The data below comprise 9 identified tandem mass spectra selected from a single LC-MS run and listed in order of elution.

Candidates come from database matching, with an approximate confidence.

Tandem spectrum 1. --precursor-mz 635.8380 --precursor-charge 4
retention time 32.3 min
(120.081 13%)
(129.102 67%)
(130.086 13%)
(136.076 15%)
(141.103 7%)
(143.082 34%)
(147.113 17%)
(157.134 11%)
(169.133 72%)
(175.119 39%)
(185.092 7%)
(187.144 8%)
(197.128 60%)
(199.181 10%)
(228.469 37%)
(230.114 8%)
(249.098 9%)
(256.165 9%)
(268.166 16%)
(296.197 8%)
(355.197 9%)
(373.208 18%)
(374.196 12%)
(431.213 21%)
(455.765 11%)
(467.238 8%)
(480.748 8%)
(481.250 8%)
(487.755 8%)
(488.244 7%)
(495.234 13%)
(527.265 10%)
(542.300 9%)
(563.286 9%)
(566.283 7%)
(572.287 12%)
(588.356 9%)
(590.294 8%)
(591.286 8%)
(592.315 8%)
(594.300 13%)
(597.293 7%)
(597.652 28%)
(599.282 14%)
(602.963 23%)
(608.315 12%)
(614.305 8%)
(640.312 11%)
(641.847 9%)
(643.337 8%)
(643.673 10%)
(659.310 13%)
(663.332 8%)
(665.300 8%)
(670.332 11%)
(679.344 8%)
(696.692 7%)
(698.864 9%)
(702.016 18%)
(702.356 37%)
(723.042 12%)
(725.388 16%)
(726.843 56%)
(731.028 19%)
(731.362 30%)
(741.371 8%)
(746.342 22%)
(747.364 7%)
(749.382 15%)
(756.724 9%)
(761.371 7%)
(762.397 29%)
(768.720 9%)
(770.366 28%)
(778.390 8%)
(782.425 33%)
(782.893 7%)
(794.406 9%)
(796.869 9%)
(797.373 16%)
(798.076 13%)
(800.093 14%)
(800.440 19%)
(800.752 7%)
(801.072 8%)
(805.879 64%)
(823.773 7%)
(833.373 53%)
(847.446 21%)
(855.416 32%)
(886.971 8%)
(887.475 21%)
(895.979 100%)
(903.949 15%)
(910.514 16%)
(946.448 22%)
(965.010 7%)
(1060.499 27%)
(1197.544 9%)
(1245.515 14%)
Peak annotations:
- y1 +R, 175.119
- y6, 588.356
- y8 +GH, 782.425
- y9 +K, 910.514
- y9²⁺, 455.765
- y13²⁺, 641.847
- y14²⁺ +N, 698.864
- y15²⁺ +T, 749.382
- y18²⁺ +PPV, 895.979
- y18³⁺, 597.652
- y19³⁺ +H, 643.337
- y22³⁺ +TQQ, 762.397
- y23³⁺ +L, 800.093
- y24³⁺ +A, 823.773
- b2 +AA, 143.082
- b3 +L, 256.165
- b8, 847.446
- y18-H2O²⁺, 886.971
- y18-NH3²⁺, 887.475
- internal-TQQH, 495.234
- y19³⁺ iso1, 643.673
Possible identities:
* AALTQQHPPVTNGDTVKGHGSGLVR, firm
Modifications: none
Calculated monoisotopic mass: 2539.3255 Da
Mass error: -1.0 ppm
Likely co-fragmented peptide: VPVASPSAHNISSSGGAPDR (3+), giving b2 197.128, b3 296.197, y7 659.310, y8 746.342, y9 833.373, y11 1060.499

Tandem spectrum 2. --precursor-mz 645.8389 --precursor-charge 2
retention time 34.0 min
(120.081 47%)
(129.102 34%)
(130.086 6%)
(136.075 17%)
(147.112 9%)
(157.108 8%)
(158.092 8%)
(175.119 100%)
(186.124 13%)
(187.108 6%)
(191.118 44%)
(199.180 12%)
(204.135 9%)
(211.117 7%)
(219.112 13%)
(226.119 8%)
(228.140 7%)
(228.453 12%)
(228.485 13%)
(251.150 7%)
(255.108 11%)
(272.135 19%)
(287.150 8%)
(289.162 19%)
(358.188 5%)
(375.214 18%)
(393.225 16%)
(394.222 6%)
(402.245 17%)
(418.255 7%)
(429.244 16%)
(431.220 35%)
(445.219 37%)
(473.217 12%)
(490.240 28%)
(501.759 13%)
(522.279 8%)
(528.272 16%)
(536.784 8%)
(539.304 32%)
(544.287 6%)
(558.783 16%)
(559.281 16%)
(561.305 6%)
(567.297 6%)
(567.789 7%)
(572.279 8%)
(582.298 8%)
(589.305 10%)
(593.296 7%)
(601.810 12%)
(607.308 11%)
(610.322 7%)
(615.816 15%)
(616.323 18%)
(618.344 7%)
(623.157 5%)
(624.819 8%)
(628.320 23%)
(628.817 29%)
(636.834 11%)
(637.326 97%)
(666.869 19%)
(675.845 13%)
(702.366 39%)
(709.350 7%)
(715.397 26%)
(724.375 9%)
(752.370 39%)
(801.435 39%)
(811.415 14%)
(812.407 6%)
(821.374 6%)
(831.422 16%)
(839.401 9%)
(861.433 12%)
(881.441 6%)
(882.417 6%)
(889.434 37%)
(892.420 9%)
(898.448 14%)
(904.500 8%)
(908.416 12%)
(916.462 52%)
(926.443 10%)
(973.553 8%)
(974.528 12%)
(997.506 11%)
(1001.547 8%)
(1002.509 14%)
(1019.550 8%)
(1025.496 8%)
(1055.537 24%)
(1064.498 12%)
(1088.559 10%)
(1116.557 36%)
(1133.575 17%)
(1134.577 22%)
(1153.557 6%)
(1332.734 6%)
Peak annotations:
- y1 +R, 175.119
- y2 +N, 289.162
- y3 +L, 402.245
- y4 +H, 539.304
- y5 +Y, 702.366
- y6 +V, 801.435
- y7 +D, 916.462
- y8²⁺ +R, 536.784
- y9²⁺ +F, 610.322
- b2 +AF, 219.112
- b3 +R, 375.214
- b4 +D, 490.240
- b5 +V, 589.305
- b6 +Y, 752.370
- b7 +H, 889.434
- b7²⁺, 445.219
- b8 +L, 1002.509
- b8²⁺, 501.759
- b9 +N, 1116.557
- b9²⁺, 558.783
- y1-H2O, 157.108
- y1-NH3, 158.092
- y2-NH3, 272.135
- y4-NH3, 522.279
- y7-H2O, 898.448
- y8-NH3, 1055.537
- y8-NH3²⁺, 528.272
- y9-NH3²⁺, 601.810
- b3-NH3, 358.188
- b4-NH3, 473.217
- b5-NH3, 572.279
- a2, 191.118
- a6, 724.375
- a7, 861.433
- a9, 1088.559
- p-H2O²⁺, 636.834
- p-NH3²⁺, 637.326
- internal-HL, 251.150
- immonium F, 120.081
- immonium Y, 136.075
- b9²⁺ iso1, 559.281
Possible identities:
* AFRDVYHLNR, firm
Modifications: none
Calculated monoisotopic mass: 1289.6629 Da
Mass error: +0.3 ppm

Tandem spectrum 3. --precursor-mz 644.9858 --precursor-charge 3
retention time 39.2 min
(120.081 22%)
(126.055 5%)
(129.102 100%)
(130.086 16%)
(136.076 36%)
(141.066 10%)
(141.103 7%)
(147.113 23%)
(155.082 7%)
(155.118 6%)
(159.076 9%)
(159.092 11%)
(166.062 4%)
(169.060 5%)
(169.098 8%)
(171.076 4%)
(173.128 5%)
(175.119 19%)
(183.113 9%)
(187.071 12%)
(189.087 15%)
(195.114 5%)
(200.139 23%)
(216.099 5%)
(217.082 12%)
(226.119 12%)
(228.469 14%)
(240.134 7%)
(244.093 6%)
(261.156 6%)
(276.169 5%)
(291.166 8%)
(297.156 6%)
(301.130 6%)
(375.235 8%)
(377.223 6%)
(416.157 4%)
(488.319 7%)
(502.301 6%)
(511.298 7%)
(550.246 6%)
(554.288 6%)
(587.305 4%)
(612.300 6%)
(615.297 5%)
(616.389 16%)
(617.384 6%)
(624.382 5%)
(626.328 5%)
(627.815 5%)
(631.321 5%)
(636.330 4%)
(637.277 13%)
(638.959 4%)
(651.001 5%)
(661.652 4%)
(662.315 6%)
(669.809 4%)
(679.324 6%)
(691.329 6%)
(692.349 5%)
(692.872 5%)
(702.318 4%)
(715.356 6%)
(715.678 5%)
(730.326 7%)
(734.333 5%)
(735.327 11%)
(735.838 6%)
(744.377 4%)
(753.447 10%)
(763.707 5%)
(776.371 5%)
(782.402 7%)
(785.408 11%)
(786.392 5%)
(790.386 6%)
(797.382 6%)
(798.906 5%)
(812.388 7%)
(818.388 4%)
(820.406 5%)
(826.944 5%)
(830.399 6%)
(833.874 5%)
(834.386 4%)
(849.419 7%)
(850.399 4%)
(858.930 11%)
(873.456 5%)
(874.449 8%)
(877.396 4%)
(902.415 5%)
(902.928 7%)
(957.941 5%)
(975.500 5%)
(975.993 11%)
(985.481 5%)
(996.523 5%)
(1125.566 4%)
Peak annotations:
- y1 +K, 147.113
- y2 +N, 261.156
- y3²⁺ +Q, 195.114
- y4 +L, 502.301
- y10²⁺, 636.330
- y11²⁺ +L, 692.872
- y13²⁺ +GQ, 785.408
- y14²⁺ +M[+15.9949], 858.930
- b2 +SE, 217.082
- b7, 818.388
- y1-H2O, 129.102
- y1-NH3, 130.086
- y10-NH3²⁺, 627.815
- y14-CH4SO²⁺, 826.944
- a2, 189.087
- a7, 790.386
Possible identities:
* SEM[+15.9949]GQLRQENELLQNK, good
Modifications: oxidation on M3
Calculated monoisotopic mass: 1931.9371 Da
Mass error: -0.8 ppm
Likely co-fragmented peptide: ADKDYHFKVDNDENEHQLSLR (4+), giving y1 175.119, b2 187.071, y3 375.235, y4 488.319, y8 996.523, y9 1125.566

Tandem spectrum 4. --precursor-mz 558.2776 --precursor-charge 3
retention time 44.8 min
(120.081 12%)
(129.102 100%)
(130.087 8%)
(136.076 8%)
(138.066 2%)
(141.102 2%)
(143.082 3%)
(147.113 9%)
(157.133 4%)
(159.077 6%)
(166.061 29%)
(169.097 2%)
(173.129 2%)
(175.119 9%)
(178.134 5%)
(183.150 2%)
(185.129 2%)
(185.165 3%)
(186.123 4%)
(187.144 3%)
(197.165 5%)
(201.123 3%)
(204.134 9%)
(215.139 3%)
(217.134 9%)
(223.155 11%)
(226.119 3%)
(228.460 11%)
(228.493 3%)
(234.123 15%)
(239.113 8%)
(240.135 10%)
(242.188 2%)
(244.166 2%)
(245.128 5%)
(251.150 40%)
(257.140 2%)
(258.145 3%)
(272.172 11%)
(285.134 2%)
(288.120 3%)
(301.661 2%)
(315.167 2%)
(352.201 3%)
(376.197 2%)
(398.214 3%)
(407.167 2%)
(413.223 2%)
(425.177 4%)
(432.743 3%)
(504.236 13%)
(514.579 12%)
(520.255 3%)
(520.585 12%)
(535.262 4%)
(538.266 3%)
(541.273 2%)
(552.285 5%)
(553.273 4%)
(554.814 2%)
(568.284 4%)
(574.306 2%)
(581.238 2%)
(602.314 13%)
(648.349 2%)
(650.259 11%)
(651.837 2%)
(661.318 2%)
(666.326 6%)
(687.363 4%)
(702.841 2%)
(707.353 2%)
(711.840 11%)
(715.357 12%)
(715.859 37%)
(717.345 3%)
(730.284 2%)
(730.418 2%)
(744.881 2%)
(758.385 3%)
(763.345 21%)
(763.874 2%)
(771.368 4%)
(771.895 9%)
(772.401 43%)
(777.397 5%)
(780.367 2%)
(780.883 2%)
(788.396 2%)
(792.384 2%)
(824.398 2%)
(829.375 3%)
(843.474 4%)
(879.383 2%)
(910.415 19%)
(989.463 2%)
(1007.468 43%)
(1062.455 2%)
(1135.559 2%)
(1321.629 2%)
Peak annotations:
- y1 +K, 147.113
- y2 +G, 204.134
- y10, 1135.559
- y10²⁺, 568.284
- y12 +GE, 1321.629
- y12²⁺, 661.318
- y13²⁺ +T, 711.840
- y14²⁺ +H, 780.367
- y14³⁺, 520.585
- b2 +IH, 251.150
- b3 +T, 352.201
- b5 +GE, 538.266
- b14²⁺, 763.874
- y1-H2O, 129.102
- y1-NH3, 130.087
- y2-H2O, 186.123
- y13-H2O²⁺, 702.841
- y14-H2O²⁺, 771.368
- b5-H2O, 520.255
- a2, 223.155
- p-H2O³⁺, 552.285
- immonium Y, 136.076
Possible identities:
* IHTGERPYVCPLCGK, good
Modifications: none
Calculated monoisotopic mass: 1671.8225 Da
Mass error: -6.9 ppm

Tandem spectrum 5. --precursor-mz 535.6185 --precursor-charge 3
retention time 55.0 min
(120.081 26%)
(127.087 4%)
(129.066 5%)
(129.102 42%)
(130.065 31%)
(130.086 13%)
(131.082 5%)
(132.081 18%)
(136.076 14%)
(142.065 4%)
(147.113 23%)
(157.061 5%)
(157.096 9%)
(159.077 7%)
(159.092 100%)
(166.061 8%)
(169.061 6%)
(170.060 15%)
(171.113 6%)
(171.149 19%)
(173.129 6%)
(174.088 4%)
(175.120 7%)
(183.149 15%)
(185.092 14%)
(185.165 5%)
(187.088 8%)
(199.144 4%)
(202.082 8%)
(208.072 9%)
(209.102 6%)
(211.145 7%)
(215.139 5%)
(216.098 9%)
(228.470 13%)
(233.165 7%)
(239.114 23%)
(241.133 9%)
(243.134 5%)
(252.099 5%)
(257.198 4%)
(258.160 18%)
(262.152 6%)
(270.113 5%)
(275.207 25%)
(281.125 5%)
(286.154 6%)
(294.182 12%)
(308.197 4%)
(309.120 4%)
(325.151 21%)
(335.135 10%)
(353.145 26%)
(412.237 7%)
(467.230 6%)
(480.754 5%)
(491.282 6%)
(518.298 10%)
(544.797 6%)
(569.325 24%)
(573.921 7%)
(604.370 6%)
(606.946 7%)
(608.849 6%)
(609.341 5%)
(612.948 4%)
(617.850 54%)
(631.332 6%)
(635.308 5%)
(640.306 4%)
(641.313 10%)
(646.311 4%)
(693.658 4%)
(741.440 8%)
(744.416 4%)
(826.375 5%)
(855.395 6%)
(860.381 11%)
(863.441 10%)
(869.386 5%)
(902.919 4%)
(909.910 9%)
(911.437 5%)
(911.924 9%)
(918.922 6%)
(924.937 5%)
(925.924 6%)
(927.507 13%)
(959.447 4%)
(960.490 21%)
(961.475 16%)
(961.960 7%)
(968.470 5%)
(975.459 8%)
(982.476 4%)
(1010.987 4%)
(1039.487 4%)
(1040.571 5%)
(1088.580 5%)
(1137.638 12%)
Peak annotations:
- y1 +K, 147.113
- y2 +K, 275.207
- y4 +TD, 491.282
- y5 +L, 604.370
- y7 +WH, 927.507
- y9 +PI, 1137.638
- y9²⁺, 569.325
- y10²⁺ +P, 617.850
- b2 +[-17.0265]-QG, 169.061
- b3 +T, 270.113
- y1-H2O, 129.102
- y1-NH3, 130.086
- y2-H2O, 257.198
- y10-H2O²⁺, 608.849
- y10-NH3²⁺, 609.341
- b3-H2O, 252.099
- b4-H2O, 353.145
- internal-PPI, 308.197
- internal-PPIWH, 631.332
- internal-PPIWHL, 744.416
- immonium W, 159.092
Possible identities:
* [-17.0265]-QGTTPPIWHLTDKK, firm
Modifications: cyclisation to pyroglutamate on the N-terminus
Calculated monoisotopic mass: 1603.8358 Da
Mass error: -1.4 ppm

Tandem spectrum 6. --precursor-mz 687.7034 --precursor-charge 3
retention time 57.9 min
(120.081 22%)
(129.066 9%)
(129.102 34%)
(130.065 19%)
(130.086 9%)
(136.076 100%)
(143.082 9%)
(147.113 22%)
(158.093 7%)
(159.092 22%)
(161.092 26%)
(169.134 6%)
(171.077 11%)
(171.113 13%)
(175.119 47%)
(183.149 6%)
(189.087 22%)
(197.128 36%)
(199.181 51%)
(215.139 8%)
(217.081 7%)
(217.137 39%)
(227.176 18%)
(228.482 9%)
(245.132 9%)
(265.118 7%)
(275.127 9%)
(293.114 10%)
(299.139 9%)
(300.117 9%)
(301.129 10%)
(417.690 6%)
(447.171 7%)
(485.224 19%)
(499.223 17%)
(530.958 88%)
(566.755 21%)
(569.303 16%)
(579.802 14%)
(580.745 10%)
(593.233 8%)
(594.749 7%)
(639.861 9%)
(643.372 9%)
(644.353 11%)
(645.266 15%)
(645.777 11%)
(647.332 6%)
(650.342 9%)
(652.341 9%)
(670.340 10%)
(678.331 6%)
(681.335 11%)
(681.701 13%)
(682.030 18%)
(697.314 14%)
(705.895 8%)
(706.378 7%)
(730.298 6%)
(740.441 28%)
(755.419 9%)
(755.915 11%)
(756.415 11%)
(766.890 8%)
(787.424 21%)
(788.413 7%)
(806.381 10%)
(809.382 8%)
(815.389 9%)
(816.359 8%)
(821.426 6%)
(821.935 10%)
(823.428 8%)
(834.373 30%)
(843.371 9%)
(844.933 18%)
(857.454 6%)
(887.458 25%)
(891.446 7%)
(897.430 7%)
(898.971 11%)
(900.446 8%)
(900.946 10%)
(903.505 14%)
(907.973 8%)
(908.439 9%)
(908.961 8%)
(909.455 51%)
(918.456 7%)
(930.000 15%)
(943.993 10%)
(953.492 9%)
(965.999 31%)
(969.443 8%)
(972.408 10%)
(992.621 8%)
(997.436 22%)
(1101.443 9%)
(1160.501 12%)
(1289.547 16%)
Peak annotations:
- y1 +R, 175.119
- y6, 740.441
- y7 +Y, 903.505
- y10²⁺ +NNR, 644.353
- y13³⁺ +DFR, 569.303
- b2 +LL, 227.176
- b9²⁺, 579.802
- b12²⁺ +YPN, 766.890
- b13²⁺ +L, 823.428
- b14²⁺ +Q, 887.458
- b15²⁺ +L, 943.993
- y1-NH3, 158.093
- y12-NH3²⁺, 787.424
- y13-NH3²⁺, 844.933
- y14-H2O²⁺, 908.961
- y14-NH3²⁺, 909.455
- y15-NH3²⁺, 965.999
- b6-H2O, 756.415
- b10-H2O²⁺, 652.341
- a2, 199.181
- p-H2O³⁺, 681.701
- p-NH3³⁺, 682.030
- immonium F, 120.081
- immonium Y, 136.076
Possible identities:
* LLEDFRNNRYPNLQLR, firm
Modifications: none
Calculated monoisotopic mass: 2060.0916 Da
Mass error: -1.5 ppm

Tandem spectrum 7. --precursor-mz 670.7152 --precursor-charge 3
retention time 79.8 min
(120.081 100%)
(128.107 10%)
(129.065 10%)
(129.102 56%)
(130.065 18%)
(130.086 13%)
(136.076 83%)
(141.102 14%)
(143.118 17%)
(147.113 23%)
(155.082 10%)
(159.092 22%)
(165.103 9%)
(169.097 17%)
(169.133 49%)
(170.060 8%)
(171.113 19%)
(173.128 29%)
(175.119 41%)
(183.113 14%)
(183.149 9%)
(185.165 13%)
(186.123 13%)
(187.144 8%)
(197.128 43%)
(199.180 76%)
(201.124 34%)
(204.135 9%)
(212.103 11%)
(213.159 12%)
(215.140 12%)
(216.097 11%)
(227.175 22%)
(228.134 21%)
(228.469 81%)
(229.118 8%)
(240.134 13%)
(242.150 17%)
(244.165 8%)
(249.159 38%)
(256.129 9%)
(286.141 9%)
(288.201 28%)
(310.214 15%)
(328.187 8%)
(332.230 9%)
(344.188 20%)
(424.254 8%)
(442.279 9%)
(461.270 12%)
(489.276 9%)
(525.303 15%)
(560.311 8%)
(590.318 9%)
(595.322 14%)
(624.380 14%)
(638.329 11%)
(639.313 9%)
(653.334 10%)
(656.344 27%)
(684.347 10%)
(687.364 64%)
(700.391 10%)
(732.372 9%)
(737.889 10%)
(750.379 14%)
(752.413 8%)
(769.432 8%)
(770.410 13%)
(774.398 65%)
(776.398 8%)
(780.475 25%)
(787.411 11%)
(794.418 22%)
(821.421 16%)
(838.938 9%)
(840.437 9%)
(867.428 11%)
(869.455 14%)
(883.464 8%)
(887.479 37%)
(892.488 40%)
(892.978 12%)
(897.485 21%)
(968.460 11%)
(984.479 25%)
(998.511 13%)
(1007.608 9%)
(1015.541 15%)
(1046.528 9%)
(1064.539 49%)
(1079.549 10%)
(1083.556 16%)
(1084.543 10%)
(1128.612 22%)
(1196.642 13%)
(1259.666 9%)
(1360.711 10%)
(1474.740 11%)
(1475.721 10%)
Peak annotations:
- y1 +K, 147.113
- y2 +G, 204.135
- y3 +K, 332.230
- y4 +E, 461.270
- y5 +E, 590.318
- y6 +P, 687.364
- y6²⁺, 344.188
- y7 +S, 774.398
- y8 +L, 887.479
- y9 +Q, 1015.541
- y10 +L, 1128.612
- y11 +M, 1259.666
- y12 +T, 1360.711
- y13 +N, 1474.740
- y13²⁺, 737.889
- y14²⁺ +I, 794.418
- y16²⁺ +PV, 892.488
- y16³⁺, 595.322
- b2 +LL, 227.175
- y1-H2O, 129.102
- y1-NH3, 130.086
- y2-H2O, 186.123
- y9-NH3, 998.511
- y16-H2O²⁺, 883.464
- a2, 199.180
- internal-LPV, 310.214
- internal-PVIN, 424.254
- internal-PVINT, 525.303
- internal-PVINTM, 656.344
Possible identities:
* LLPVINTMLQLSPEEKGK, firm
Modifications: none
Calculated monoisotopic mass: 2009.1231 Da
Mass error: +0.3 ppm

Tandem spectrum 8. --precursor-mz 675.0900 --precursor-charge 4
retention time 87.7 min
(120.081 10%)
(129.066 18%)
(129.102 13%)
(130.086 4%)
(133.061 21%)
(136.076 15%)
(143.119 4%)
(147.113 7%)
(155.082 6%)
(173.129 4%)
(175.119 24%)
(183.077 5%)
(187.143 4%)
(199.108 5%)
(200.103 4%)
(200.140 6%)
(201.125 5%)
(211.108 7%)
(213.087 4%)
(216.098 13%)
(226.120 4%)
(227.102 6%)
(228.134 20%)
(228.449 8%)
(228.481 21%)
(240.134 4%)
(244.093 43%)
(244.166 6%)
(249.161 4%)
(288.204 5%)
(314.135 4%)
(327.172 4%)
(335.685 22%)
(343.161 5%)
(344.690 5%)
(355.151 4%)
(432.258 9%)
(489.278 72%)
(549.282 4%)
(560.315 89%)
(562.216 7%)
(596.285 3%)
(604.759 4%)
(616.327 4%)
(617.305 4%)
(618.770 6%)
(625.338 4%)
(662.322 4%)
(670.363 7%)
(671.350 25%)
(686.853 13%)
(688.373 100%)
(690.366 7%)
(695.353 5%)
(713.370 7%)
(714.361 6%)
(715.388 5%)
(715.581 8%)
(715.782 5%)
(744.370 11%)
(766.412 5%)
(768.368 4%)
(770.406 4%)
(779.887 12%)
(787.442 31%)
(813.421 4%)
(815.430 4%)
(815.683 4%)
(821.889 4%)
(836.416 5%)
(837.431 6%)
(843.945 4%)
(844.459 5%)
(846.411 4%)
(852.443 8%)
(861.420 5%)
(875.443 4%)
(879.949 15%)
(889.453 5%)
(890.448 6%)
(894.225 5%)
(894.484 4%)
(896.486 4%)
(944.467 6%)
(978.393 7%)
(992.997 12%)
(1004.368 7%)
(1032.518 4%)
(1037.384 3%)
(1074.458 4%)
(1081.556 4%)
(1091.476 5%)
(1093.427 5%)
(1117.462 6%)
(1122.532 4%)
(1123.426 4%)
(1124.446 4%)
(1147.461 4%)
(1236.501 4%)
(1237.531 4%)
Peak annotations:
- y1 +R, 175.119
- y5, 690.366
- y11²⁺, 686.853
- y12²⁺ +D, 744.370
- y13²⁺ +A, 779.887
- y14²⁺ +L, 836.416
- y15²⁺ +S, 879.949
- y16²⁺ +E, 944.467
- y17²⁺ +P, 992.997
- y17³⁺, 662.322
- y18³⁺ +V, 695.353
- b6, 713.370
- b2-H2O, 240.134
- b5-H2O, 596.285
- b10-NH3, 1122.532
- immonium Y, 136.076
Possible identities:
* EKQPMVPESLADYITAAYVEMRR, good
Modifications: none
Calculated monoisotopic mass: 2696.3302 Da
Mass error: +0.3 ppm

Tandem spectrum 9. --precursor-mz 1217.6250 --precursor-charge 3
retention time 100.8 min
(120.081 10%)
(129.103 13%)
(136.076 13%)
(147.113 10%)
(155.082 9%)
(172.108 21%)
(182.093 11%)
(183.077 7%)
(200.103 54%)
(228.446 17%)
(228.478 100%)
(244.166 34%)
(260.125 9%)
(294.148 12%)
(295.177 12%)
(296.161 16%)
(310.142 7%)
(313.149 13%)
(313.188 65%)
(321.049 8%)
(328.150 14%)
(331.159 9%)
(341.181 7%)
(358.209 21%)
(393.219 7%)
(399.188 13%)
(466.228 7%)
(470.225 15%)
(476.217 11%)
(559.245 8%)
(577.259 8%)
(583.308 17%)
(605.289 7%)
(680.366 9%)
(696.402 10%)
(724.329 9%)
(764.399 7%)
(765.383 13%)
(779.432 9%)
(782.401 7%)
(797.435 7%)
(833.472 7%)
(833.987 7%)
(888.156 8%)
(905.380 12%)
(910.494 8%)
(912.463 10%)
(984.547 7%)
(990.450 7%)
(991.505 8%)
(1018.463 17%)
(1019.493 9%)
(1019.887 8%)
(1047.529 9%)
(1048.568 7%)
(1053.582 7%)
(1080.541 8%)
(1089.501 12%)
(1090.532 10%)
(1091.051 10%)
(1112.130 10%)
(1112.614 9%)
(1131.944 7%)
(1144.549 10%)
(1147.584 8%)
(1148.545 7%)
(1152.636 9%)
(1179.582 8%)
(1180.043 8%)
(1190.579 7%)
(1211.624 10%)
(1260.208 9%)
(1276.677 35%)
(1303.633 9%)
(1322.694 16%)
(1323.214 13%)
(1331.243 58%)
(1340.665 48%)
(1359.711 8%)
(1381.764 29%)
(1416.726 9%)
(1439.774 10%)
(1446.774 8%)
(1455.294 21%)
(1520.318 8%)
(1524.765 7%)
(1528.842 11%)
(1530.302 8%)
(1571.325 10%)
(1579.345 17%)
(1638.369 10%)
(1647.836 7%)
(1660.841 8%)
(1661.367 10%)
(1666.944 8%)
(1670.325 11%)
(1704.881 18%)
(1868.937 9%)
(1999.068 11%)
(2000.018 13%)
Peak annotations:
- y1 +K, 147.113
- y2 +M[+15.9949], 294.148
- y3 +V, 393.219
- y6 +SSI, 680.366
- y8 +TM, 912.463
- y10 +TM, 1144.549
- y12 +PV, 1340.665
- y14 +AI, 1524.765
- y21²⁺, 1179.582
- b2 +QA, 200.103
- b3 +L, 313.188
- b8, 782.401
- y1-H2O, 129.103
- y10-CH4SO, 1080.541
- y31-H2O²⁺, 1660.841
- b2-H2O, 182.093
- b2-NH3, 183.077
- b3-H2O, 295.177
- b3-NH3, 296.161
- b8-H2O, 764.399
- b8-NH3, 765.383
- b21-NH3²⁺, 1091.051
- b22-NH3²⁺, 1147.584
- b32-H2O²⁺, 1670.325
- a2, 172.108
- p-H2O³⁺, 1211.624
- internal-PTE-H2O, 310.142
- internal-PTE, 328.150
- internal-PTEA, 399.188
- internal-PTEAA, 470.225
- internal-PTEAAI, 583.308
- immonium F, 120.081
- immonium Y, 136.076
Possible identities:
* QALPTEAAILTLAPHSSYFDAIPVTMTMSSIVM[+15.9949]K, good
Modifications: oxidation on M33
Calculated monoisotopic mass: 3649.8446 Da
Mass error: +2.4 ppm

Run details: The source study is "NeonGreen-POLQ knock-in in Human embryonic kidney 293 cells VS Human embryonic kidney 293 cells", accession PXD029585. Organism: Homo sapiens. Recorded for this sample: strain: HEK-293T; material: nuclear extract; extract: mNeonGreen-Trap immunoprecipitation. The digesting enzyme was trypsin. Tandem mass spectra were obtained on Orbitrap Exploris 480 by means of HCD fragmentation.